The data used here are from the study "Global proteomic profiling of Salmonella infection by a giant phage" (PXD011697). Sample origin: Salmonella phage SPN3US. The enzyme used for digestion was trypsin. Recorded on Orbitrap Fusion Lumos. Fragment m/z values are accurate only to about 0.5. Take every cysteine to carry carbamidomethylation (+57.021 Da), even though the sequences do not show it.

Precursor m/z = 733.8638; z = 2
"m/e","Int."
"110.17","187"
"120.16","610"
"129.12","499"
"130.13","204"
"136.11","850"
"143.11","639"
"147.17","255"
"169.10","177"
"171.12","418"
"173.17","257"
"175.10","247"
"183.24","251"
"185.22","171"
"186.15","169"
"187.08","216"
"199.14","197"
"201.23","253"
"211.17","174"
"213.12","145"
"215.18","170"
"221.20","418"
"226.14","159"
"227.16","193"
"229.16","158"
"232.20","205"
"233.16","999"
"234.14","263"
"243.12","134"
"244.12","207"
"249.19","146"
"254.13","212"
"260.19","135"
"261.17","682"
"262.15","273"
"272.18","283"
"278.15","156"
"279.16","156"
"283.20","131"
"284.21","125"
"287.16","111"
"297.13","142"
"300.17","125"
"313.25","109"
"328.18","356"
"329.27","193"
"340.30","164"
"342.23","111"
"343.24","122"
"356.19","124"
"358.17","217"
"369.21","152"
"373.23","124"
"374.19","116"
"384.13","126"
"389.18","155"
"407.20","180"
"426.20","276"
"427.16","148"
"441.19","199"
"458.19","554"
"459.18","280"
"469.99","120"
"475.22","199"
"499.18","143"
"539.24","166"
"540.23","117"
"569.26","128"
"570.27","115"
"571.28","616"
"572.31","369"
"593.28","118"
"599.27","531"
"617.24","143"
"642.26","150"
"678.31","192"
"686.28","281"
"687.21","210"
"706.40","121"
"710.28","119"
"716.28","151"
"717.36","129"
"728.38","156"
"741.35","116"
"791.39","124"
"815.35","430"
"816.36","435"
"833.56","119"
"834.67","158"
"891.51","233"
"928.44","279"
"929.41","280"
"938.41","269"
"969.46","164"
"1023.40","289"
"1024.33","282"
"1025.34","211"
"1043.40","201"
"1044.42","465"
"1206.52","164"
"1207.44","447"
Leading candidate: IFYDIEDLPEGR
ID confidence: confident
Alternatives: none
Modifications: none
Formula: C67H99N15O22
Backbone bonds with an ion: 9 of 11
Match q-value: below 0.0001
Source protein: Putative DNA-directed RNA polymerase beta subunit 4 (SPN3US_0240, G5DEY3)
Protein positions: 372-383
Species: Salmonella phage
Measured neutral mass: 1465.713 Da
Fragment assignments: 120.16 imm. F | 136.11 imm. Y | 175.10 y1 | 232.20 y2 | 233.16 a2 | 243.12 b2-H2O | 261.17 b2 | 441.19 y4-NH3 | 458.19 y4 | 539.24 b4 | 571.28 y5 | 686.28 y6 | 815.35 y7 | 928.44 y8 | 1043.40 y9 | 1206.52 y10